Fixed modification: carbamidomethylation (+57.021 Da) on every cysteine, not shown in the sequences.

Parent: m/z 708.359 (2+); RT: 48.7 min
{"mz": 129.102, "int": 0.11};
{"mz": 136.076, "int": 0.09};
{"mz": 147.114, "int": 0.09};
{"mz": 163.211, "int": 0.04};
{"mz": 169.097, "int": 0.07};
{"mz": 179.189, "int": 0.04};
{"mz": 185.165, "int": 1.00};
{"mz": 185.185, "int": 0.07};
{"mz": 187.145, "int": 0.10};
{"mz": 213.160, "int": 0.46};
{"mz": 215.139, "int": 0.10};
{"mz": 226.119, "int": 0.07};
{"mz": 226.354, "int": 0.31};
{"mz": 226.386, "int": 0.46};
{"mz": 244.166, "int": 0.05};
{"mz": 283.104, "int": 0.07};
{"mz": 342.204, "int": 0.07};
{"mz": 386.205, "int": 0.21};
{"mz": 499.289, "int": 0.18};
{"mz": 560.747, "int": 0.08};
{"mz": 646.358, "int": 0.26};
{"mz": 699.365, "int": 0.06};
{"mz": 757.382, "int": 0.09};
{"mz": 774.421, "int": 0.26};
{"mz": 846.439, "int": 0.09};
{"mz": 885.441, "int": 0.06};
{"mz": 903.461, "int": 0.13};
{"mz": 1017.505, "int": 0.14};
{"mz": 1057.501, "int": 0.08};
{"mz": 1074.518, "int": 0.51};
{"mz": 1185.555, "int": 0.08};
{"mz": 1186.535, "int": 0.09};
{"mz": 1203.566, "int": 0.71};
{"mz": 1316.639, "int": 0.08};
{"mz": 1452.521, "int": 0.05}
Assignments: a2 (185.165), y11 (1203.566), y10 (1074.518), b2 (213.160), y6 (646.358), y7 (774.421), y4 (386.205), y5 (499.289), y9 (1017.505), y8 (903.461), y1-H2O (129.102), y11-NH3 (1186.535), y1 (147.114), y7-NH3 (757.382), y11-H2O (1185.555), y10-NH3 (1057.501), y12 (1316.639), b3 (342.204), precursor-H2O++ (699.365), y8-H2O (885.441)
Match: VLEGNEQFIN(-17.03)AAK
Match confidence: 70%
Measured neutral mass: 1414.703 Da

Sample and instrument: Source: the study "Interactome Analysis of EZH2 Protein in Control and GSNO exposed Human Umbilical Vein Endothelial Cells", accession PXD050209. Species: Homo sapiens. The sample: strain: HUVEC; material: endothelial cell lysate; extract: EZH2 immunoprecipitate. Digestion was done with trypsin. Instrument: Orbitrap Exploris 240 (fragmentation by HCD).